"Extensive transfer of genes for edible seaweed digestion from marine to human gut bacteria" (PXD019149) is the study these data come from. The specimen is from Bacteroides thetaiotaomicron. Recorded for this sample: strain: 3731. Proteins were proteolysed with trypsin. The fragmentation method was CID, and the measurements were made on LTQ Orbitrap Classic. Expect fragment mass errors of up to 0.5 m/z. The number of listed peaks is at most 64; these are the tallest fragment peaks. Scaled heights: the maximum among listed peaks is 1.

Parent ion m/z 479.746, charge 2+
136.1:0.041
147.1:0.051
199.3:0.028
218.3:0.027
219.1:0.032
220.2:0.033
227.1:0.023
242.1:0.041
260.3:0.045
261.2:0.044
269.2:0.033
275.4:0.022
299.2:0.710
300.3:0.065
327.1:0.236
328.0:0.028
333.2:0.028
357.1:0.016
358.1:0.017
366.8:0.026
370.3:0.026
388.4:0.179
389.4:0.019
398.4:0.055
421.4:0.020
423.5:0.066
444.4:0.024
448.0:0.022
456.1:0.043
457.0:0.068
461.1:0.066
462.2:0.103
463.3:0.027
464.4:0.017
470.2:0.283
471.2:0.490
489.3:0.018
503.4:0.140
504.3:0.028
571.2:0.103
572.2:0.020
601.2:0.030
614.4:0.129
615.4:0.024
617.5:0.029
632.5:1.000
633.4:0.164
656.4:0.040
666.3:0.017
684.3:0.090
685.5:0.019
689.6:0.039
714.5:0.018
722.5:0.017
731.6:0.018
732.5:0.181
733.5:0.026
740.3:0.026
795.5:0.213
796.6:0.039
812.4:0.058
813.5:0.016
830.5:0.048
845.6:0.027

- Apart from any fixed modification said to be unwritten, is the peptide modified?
  Negative.

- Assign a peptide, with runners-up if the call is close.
  YYEDIKK
How sure: 99%
Also possible: none close

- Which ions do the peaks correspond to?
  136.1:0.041 [?]
147.1:0.051 [y1]
199.3:0.028 [?]
218.3:0.027 [?]
219.1:0.032 [?]
220.2:0.033 [?]
227.1:0.023 [?]
242.1:0.041 [?]
260.3:0.045 [?]
261.2:0.044 [?]
269.2:0.033 [?]
275.4:0.022 [y2]
299.2:0.710 [a2]
300.3:0.065 [?]
327.1:0.236 [b2]
328.0:0.028 [?]
333.2:0.028 [?]
357.1:0.016 [?]
358.1:0.017 [?]
366.8:0.026 [?]
370.3:0.026 [?]
388.4:0.179 [y3]
389.4:0.019 [y3 isotope]
398.4:0.055 [?]
421.4:0.020 [?]
423.5:0.066 [?]
444.4:0.024 [?]
448.0:0.022 [?]
456.1:0.043 [?]
457.0:0.068 [?]
461.1:0.066 [?]
462.2:0.103 [?]
463.3:0.027 [?]
464.4:0.017 [?]
470.2:0.283 [?]
471.2:0.490 [prec-H2O 2+]
489.3:0.018 [?]
503.4:0.140 [y4]
504.3:0.028 [y4 isotope]
571.2:0.103 [b4]
572.2:0.020 [b4 isotope]
601.2:0.030 [?]
614.4:0.129 [y5-H2O]
615.4:0.024 [?]
617.5:0.029 [?]
632.5:1.000 [y5]
633.4:0.164 [y5 isotope]
656.4:0.040 [?]
666.3:0.017 [b5-H2O]
684.3:0.090 [b5]
685.5:0.019 [?]
689.6:0.039 [?]
714.5:0.018 [?]
722.5:0.017 [?]
731.6:0.018 [?]
732.5:0.181 [?]
733.5:0.026 [?]
740.3:0.026 [?]
795.5:0.213 [y6]
796.6:0.039 [y6 isotope]
812.4:0.058 [b6]
813.5:0.016 [b6 isotope]
830.5:0.048 [?]
845.6:0.027 [?]

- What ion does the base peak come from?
  At m/z 632.5: y5, corresponding to the last 5 residues (EDIKK), charge 1+.

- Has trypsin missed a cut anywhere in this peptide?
  1 missed, following K6.